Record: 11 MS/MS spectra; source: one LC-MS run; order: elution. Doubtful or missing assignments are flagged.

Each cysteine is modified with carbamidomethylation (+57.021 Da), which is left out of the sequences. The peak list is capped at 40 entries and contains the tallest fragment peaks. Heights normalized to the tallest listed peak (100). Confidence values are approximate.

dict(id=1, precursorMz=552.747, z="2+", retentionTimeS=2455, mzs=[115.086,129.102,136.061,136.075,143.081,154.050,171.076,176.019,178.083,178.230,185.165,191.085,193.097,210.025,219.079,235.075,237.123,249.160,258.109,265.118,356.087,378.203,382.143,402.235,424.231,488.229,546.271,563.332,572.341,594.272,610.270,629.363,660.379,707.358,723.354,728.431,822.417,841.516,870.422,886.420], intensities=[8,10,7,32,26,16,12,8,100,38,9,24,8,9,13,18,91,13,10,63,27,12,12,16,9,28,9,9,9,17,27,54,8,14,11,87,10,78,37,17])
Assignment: SMYIANMM(+15.99)K
ID confidence: 45%
Alternatives: SMYIANM(+15.99)MK (40%)
Marked peaks, assuming the first: 136.075 -> Imm-Y, 610.270 -> y5, 191.085 -> a2, 886.420 -> y7, 219.079 -> b2, 382.143 -> b3, 723.354 -> y6, 822.417 -> y7-CH4SO, 129.102 -> y1-H2O, 546.271 -> y5-CH4SO

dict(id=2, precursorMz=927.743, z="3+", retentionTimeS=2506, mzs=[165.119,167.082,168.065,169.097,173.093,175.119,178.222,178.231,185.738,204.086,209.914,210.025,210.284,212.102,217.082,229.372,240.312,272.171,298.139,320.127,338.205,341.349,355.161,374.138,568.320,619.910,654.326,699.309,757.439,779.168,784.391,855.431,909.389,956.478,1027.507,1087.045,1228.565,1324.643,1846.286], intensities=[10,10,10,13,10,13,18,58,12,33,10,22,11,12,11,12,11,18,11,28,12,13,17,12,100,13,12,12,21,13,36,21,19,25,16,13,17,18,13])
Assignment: no confident match

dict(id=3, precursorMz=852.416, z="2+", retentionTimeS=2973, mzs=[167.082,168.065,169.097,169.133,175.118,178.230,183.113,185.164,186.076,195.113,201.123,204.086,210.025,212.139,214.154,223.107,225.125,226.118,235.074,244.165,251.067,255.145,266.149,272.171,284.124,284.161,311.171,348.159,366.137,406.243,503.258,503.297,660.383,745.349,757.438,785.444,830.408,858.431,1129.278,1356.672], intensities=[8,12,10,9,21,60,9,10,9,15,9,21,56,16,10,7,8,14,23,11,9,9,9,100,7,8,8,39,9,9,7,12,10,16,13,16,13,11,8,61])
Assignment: M(+15.99)SLPSNSILGETADPR
ID confidence: 90%
Alternatives: none found
Monoisotopic mass: 1702.8196 Da; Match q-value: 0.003
Marked peaks: 272.171 -> y2, 1356.672 -> y13, 348.159 -> b3, 235.074 -> b2, 175.118 -> y1, 745.349 -> y7, 858.431 -> y8, 255.145 -> y2-NH3, 284.161 -> b3-CH4SO, 284.124 -> ADP internal

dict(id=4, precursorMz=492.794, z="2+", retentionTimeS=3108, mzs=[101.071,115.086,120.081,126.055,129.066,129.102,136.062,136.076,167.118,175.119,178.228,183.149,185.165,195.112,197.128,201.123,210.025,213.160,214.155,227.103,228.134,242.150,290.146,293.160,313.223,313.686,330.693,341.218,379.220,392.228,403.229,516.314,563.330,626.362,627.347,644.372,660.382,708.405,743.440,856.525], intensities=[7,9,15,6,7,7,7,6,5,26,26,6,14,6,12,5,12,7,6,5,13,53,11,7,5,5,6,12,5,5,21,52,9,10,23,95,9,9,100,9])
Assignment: GAIVQLLDR
ID confidence: 99%
Alternatives: none found
Monoisotopic mass: 983.5764 Da; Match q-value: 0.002
Marked peaks: 743.440 -> y6, 644.372 -> y5, 242.150 -> b3, 516.314 -> y4, 175.119 -> y1, 627.347 -> y5-NH3, 403.229 -> y3, 185.165 -> IV-CO internal, 228.134 -> VQ internal, 341.218 -> b4, 290.146 -> y2, 626.362 -> y5-H2O, 856.525 -> y7, 101.071 -> a2, 213.160 -> IV internal, 129.066 -> b2, 214.155 -> a3, 313.223 -> a4, 313.686 -> y5-H2O^2

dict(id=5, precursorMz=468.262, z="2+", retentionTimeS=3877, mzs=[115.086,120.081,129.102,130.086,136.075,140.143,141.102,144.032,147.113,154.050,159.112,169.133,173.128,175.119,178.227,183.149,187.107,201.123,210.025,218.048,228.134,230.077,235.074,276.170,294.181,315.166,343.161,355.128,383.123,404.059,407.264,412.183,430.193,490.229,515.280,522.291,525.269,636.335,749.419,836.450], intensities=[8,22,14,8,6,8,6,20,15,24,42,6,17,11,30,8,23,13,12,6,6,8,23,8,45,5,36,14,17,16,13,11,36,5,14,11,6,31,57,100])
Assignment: VSLNDIFK
ID confidence: 99%
Alternatives: none found
Monoisotopic mass: 934.5124 Da; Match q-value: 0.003
Marked peaks: 836.450 -> y7, 749.419 -> y6, 294.181 -> y2, 159.112 -> a2, 343.161 -> LND internal, 430.193 -> SLND internal, 636.335 -> y5, 187.107 -> b2, 120.081 -> Imm-F, 173.128 -> SL-CO internal, 147.113 -> y1, 129.102 -> y1-H2O, 201.123 -> SL internal, 407.264 -> y3, 522.291 -> y4, 130.086 -> y1-NH3, 230.077 -> ND internal, 276.170 -> y2-H2O, 228.134 -> LN internal, 315.166 -> SLN internal, 490.229 -> NDIF internal

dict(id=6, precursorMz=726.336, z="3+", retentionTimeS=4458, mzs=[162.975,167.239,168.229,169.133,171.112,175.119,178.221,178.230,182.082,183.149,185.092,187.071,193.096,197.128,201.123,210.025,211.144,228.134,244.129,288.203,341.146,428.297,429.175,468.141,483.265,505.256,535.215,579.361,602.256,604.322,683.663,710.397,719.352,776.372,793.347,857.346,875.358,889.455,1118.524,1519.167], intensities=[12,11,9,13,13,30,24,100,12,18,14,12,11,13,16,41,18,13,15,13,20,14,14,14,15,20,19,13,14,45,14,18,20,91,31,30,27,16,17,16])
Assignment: QTGM(+15.99)TPDQIADNLGDVMQAR
ID confidence: 90%
Alternatives: none found
Monoisotopic mass: 2175.9889 Da; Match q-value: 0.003
Marked peaks: 776.372 -> y7, 604.322 -> y5, 857.346 -> b8-H2O, 175.119 -> y1, 875.358 -> b8, 719.352 -> y6, 341.146 -> PDQ internal, 505.256 -> y4, 535.215 -> b5, 1118.524 -> y10, 889.455 -> y8

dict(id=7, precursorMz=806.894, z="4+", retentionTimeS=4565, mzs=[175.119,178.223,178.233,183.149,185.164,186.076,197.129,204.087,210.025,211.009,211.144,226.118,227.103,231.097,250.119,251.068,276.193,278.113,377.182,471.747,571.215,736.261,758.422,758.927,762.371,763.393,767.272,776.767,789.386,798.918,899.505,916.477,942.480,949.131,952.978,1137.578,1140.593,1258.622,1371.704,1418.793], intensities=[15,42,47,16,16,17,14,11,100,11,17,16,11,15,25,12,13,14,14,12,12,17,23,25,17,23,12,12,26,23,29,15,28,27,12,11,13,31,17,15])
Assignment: not identified

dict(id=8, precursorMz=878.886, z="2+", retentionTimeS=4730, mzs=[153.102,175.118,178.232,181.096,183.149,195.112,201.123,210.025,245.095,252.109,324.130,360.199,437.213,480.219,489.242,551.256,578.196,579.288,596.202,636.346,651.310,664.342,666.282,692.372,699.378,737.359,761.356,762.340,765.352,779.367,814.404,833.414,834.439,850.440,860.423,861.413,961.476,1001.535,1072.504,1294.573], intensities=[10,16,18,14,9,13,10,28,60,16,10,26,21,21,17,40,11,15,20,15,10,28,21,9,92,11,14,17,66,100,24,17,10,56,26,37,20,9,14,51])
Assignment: unknown

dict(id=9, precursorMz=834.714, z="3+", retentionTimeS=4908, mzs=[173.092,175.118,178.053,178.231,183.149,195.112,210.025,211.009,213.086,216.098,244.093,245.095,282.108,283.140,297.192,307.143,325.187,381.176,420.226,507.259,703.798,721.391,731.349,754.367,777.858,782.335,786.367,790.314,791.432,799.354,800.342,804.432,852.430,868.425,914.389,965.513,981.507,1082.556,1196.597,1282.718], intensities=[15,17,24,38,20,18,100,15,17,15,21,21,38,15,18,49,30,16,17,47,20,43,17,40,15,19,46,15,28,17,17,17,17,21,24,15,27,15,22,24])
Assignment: ATQDNTSVNPM(+15.99)MNTLM(+15.99)TLSLCK
ID confidence: 50%
Alternatives: ATQDNTSVNPMM(+15.99)NTLM(+15.99)TLSLCK (40%)
Marked peaks, assuming the first: 307.143 -> y2, 507.259 -> y4, 786.367 -> y13^2, 721.391 -> y6, 754.367 -> y13-CH4SO^2, 981.507 -> y8, 914.389 -> b9-NH3, 1196.597 -> y10, 868.425 -> y7, 420.226 -> y3, 799.354 -> b8-H2O, 804.432 -> y7-CH4SO, 800.342 -> b8-NH3, 777.858 -> y13-NH3^2, 1082.556 -> y9, 283.140 -> b3-H2O, 173.092 -> b2

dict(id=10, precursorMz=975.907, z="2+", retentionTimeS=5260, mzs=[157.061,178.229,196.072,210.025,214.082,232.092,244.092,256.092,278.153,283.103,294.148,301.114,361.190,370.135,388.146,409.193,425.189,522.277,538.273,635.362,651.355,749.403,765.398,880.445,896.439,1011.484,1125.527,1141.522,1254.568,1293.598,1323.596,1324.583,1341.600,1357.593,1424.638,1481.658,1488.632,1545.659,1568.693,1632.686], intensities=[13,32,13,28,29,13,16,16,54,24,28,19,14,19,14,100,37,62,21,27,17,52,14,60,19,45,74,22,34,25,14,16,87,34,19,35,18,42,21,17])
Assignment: GSSSSGM(+15.99)SENMMNMLLMK
ID confidence: 95%
Alternatives: none found
Monoisotopic mass: 1949.8025 Da; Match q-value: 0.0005
Marked peaks: 1341.600 -> y11, 1125.527 -> y9, 880.445 -> y7, 278.153 -> y2, 749.403 -> y6, 1011.484 -> y8, 1545.659 -> y13, 1481.658 -> y13-CH4SO, 1254.568 -> y10, 214.082 -> b3-H2O, 635.362 -> y5, 1568.693 -> y14-CH4SO, 1424.638 -> y12-CH4SO, 301.114 -> b4-H2O, 1488.632 -> y12, 1632.686 -> y14, 1324.583 -> y11-NH3, 244.092 -> EN internal, 1323.596 -> y11-H2O, 388.146 -> b5-H2O, 232.092 -> b3

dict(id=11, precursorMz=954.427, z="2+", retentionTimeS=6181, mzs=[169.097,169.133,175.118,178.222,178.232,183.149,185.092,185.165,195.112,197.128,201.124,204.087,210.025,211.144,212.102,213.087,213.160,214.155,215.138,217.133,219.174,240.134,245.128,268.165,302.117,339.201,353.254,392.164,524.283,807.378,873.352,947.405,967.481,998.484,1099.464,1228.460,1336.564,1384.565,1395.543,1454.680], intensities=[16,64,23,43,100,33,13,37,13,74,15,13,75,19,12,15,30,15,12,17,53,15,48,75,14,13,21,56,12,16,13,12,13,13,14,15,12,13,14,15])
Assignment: no peptide assigned

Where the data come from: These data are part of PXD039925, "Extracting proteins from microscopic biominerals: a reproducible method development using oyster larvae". Biological source: Magallana hongkongensis. Method development for extracting proteins from microscopic biominerals, using the larval shells of the Hong Kong oyster. Shell proteins were extracted and analysed by bottom-up proteomics to establish a reproducible workflow. Protease: trypsin. Run on Orbitrap Fusion Lumos, fragmented with HCD.